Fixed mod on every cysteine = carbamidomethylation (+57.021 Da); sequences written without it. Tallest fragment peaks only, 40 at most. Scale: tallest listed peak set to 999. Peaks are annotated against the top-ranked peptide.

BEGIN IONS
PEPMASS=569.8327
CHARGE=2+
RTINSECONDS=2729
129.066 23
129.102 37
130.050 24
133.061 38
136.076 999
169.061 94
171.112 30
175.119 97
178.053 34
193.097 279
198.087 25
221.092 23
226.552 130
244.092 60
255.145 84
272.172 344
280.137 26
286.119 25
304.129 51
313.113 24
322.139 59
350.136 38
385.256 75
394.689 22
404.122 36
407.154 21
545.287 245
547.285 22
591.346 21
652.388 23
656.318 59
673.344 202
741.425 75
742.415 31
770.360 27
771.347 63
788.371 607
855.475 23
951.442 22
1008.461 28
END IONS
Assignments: 741.425 (y6) | 129.102 (y1-H2O) | 171.112 (b2) | 855.475 (y7)
Assignment: IGLNPQQLQK (0.65); anything else (0.35)

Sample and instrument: Biological source: Fervidobacterium changbaicum. Experimental condition: strain: CBS-1; genome: CP026721. Proteolysis: trypsin. Spectra from Orbitrap Exploris 480.